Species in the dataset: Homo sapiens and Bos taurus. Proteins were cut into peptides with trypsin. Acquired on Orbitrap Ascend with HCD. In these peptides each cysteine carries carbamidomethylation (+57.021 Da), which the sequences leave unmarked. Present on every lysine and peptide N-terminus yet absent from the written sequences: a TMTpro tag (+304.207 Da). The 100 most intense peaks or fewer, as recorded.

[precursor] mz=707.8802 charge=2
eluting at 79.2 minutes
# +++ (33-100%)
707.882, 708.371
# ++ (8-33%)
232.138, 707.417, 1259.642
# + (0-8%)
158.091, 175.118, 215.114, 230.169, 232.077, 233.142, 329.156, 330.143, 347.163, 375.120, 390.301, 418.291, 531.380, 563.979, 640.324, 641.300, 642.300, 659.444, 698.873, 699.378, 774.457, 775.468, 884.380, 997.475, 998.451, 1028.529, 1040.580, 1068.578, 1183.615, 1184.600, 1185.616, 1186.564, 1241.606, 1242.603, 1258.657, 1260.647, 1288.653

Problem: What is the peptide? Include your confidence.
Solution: LLQDFFDGR, probability 0.99

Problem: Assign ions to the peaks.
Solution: 175.12 (y1), 232.14 (y2), 347.16 (y3), 641.30 (y5), 884.38 (y7), 997.48 (y8), 418.29 (b1), 531.38 (b2), 659.44 (b3), 774.46 (b4), 1068.58 (b6), 1183.62 (b7), 158.09 (y1-NH3), 215.11 (y2-NH3), 329.16 (y3-H2O), 330.14 (y3-NH3), 390.30 (a1), 698.87 (p-H2O++), 707.88 (p++), 233.14 (y2 M+1), 642.30 (y5 M+1), 699.38 (p-H2O++ M+1), 775.47 (b4 M+1)

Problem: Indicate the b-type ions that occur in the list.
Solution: b1, b2, b3, b4, b6 and b7.